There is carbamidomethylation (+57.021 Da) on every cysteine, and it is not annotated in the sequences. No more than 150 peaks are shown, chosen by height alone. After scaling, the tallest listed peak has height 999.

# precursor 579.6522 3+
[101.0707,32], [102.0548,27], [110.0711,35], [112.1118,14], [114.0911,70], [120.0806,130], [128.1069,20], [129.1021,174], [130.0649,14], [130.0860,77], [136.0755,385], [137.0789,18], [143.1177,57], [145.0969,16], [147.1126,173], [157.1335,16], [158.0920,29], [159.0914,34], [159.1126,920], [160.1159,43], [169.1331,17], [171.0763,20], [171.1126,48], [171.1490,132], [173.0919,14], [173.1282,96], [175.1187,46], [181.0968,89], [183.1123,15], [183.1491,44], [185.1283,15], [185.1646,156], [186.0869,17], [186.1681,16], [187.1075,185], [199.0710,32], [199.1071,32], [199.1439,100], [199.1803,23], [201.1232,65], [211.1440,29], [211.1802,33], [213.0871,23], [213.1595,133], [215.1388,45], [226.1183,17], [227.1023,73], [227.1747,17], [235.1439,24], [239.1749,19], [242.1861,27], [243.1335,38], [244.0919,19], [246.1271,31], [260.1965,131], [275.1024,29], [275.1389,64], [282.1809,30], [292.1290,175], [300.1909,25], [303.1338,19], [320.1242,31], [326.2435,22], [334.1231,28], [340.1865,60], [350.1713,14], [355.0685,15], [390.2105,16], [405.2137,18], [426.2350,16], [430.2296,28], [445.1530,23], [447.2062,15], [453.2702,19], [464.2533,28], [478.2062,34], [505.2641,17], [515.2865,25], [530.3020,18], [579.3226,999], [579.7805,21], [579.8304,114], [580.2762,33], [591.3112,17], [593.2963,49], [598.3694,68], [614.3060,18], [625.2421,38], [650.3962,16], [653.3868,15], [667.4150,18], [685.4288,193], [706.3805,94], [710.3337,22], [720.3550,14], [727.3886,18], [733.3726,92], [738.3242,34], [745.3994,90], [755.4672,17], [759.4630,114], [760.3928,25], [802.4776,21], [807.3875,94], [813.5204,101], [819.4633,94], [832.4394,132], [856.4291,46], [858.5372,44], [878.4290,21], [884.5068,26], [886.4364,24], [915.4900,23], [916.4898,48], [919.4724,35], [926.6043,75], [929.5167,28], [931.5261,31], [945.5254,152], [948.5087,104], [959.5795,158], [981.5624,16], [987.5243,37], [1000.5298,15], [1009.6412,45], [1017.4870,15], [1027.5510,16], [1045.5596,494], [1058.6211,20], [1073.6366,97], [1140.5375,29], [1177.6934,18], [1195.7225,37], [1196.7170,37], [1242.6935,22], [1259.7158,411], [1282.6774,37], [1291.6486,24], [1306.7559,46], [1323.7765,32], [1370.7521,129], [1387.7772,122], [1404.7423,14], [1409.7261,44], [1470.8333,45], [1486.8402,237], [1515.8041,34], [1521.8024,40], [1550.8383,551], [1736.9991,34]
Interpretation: SVYQWM(ox)IKPQTVIK
P(correct): 0.99
Lower-ranked matches: n/a
Monoisotopic mass: 1735.9331 Da
Precursor error: +1.0 ppm
Cleavages seen: 9 of 13
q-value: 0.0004
Order taken from the database: S1-V2, P9-V12
Assigned peaks: 147.1126 is y(1), 260.1965 is y(2), 685.4288 is y(6), 813.5204 is y(7), 926.6043 is y(8), 1073.6366 is y(9), 1259.7158 is y(10), 1387.7772 is y(11), 1550.8383 is y(12), 187.1075 is b(2), 350.1713 is b(3), 129.1021 is y(1)-18, 130.0860 is y(1)-17, 242.1861 is y(2)-18, 667.4150 is y(6)-18, 1009.6412 is y(9)-64, 1195.7225 is y(10)-64, 1242.6935 is y(10)-17, 1323.7765 is y(11)-64, 1370.7521 is y(11)-17, 1486.8402 is y(12)-64, 159.1126 is a(2), 426.2350 is PQTV internal, 447.2062 is WM(ox)I internal, 478.2062 is YQW internal, 625.2421 is YQWM(ox) internal, 101.0707 is immonium Q, 136.0755 is immonium Y, 159.0914 is immonium W, 137.0789 is immonium Y isotope, 160.1159 is a(2) isotope, 1196.7170 is y(10)-64 isotope

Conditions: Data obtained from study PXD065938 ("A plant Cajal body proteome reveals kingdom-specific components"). Sample from Nicotiana benthamiana. Proteolytic enzyme: trypsin. Fragment m/z values are singly charged equivalents where a charge could be assigned, and as recorded otherwise.